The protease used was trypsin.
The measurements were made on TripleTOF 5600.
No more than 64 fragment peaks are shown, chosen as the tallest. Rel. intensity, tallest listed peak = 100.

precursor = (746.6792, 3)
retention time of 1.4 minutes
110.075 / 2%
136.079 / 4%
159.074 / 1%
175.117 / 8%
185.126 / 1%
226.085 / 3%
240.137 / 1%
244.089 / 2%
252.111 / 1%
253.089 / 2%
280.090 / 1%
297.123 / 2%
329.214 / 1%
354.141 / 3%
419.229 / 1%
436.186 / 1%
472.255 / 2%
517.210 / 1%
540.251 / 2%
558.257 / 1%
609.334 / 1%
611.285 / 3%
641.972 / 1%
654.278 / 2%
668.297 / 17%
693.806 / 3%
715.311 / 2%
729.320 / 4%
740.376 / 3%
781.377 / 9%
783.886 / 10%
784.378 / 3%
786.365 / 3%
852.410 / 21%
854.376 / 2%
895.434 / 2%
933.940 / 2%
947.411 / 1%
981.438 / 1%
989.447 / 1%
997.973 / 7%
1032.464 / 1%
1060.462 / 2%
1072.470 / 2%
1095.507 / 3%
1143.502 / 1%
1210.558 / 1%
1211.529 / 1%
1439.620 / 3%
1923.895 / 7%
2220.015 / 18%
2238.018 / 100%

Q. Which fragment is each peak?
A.
mz,ion
175.117,y1
540.251,y4
611.285,y5
668.297,y6
781.377,y7
852.410,y8
1095.507,y10
740.376,y13(2+)
783.886,y14(2+)
933.940,y16(2+)
1923.895,y17
641.972,y17(3+)
997.973,y18(2+)
244.089,b2
1143.502,b10
693.806,b12(2+)
729.320,b13(2+)
1032.464,b19(2+)
436.186,y3-NH3
989.447,y18-NH3(2+)
226.085,b2-H2O
297.123,b3-H2O
354.141,b4-H2O
517.210,b5-H2O
854.376,b8-H2O
1439.620,b13-H2O
2238.018,p
472.255,internal-SLRD

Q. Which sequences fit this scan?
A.
  ENAGYHSLRDNEAIGASYDR	99%